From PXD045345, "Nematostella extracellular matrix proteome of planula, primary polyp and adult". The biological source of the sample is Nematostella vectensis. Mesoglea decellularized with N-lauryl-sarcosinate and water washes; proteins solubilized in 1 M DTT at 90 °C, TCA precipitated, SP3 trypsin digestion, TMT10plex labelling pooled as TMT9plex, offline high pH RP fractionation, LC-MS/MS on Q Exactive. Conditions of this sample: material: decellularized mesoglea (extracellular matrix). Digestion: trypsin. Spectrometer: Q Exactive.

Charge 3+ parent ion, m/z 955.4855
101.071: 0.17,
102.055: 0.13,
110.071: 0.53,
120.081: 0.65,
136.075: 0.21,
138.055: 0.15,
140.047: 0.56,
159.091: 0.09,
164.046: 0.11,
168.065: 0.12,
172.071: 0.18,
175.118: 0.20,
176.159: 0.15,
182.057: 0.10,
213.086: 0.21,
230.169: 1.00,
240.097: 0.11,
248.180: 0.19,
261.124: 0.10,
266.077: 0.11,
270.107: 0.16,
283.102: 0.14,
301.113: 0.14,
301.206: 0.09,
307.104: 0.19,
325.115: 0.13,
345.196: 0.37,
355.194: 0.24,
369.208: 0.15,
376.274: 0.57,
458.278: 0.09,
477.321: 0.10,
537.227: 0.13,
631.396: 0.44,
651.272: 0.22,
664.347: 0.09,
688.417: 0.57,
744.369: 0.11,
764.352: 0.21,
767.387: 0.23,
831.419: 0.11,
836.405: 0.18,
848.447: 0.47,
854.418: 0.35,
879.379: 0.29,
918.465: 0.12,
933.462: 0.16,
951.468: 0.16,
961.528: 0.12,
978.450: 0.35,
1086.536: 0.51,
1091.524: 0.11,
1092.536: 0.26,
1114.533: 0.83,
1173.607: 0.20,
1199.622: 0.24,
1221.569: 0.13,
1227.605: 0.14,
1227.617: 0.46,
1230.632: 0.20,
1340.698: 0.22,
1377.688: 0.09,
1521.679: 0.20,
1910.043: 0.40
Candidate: (+229.16)-N(+0.98)LHGDSPYLIM(+15.99)FGPDIC(+57.02)GPGTK(+229.16)
Confidence in the match: very strong
Other candidates: none
Elemental formula: C122[13C]8H200N28[15N]2O38S2
Theoretical neutral mass: 2863.4290 Da
Precursor error: +2.0 ppm
Matched intensity: 61%
Bonds covered: 17 of 21
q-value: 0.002
Protein: Calreticulin (NEMVEDRAFT_v1g61368, A7RK57)
Protein positions: 92-113
Taxon: Nematostella vectensis
Neutral mass: 2863.435 Da
Labelled peaks: 376.274 is y1 +K(+229.16), 477.321 is y2 +T, 631.396 is y4 +PG, 688.417 is y5 +G, 848.447 is y6 +C(+57.02), 961.528 is y7 +I, 1173.607 is y9 +PD, 1230.632 is y10 +G, 1377.688 is y11 +F, 345.196 is b1 +(+229.16)-N(+0.98), 458.278 is b2 +L, 767.387 is b5 +HGD, 854.418 is b6 +S, 951.468 is b7 +P, 1114.533 is b8 +Y, 1227.617 is b9 +L, 1340.698 is b10 +I, 744.369 is b11++ +M(+15.99), 831.419 is y6-NH3, 836.405 is b6-H2O, 933.462 is b7-H2O, 1086.536 is a8, 1199.622 is a9, 213.086 is int. PD, 261.124 is int. PY, 270.107 is int. GPD, 110.071 is imm(H), 120.081 is imm(F), 136.075 is imm(Y), 230.169 is whole tag